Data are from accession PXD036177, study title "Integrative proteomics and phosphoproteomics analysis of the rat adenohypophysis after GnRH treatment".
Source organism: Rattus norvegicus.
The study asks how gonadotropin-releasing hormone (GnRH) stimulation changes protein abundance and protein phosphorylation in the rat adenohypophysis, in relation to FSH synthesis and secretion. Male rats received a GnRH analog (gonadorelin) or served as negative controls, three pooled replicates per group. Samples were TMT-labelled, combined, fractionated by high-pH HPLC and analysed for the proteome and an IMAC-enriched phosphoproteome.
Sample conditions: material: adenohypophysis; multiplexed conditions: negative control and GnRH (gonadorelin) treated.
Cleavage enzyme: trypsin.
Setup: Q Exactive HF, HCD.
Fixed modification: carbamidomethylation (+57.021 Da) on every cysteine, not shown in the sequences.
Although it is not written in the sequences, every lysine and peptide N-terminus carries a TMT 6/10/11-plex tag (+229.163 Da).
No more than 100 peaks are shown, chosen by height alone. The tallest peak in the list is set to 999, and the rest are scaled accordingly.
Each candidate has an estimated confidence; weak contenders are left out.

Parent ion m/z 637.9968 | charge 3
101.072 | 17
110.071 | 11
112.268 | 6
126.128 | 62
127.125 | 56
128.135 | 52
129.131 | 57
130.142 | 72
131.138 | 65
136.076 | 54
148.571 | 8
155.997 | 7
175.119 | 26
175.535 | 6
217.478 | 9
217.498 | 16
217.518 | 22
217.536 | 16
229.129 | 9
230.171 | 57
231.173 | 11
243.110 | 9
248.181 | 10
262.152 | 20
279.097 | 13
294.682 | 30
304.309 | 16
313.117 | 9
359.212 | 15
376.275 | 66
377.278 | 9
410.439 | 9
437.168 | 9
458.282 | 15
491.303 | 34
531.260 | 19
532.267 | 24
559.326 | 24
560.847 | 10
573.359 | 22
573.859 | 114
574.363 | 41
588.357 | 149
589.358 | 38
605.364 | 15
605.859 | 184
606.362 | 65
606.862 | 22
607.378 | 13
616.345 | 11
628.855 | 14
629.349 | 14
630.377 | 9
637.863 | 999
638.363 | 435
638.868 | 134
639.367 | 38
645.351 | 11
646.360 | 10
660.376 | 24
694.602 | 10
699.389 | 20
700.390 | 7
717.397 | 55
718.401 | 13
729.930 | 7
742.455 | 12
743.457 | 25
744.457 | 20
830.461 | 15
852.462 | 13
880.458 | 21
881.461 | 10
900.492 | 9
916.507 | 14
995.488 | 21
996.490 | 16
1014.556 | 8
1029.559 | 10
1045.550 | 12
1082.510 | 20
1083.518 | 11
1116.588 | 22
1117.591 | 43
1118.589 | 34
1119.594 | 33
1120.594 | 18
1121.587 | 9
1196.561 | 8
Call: DLTTGYDSNQPDK (very strong, 99%)
Elemental formula: C76[13C]8H132N18[15N]2O30
Calculated mass: 1910.9627 Da
Precursor mass error: +3.1 ppm
Backbone bonds with an ion: 11 of 12
Measured neutral mass: 1910.969 Da
Identified fragments: 101.072 is immonium Q, 126.128 is tag reporter, 127.125 is tag reporter, 128.135 is tag reporter, 129.131 is tag reporter, 130.142 is tag reporter, 131.138 is tag reporter, 136.076 is immonium Y, 230.171 is intact tag, 231.173 is intact tag M+1, 294.682 is y3++, 376.275 is y1, 377.278 is y1 M+1, 437.168 is TGYD internal, 458.282 is b2, 491.303 is y2, 559.326 is b3, 588.357 is y3, 589.358 is y3 M+1, 660.376 is b4, 699.389 is b5-H2O, 700.390 is b5-H2O M+1, 717.397 is b5, 718.401 is b5 M+1, 830.461 is y5, 852.462 is a6, 880.458 is b6, 881.461 is b6 M+1, 995.488 is b7, 996.490 is b7 M+1, 1082.510 is b8, 1083.518 is b8 M+1, 1196.561 is b9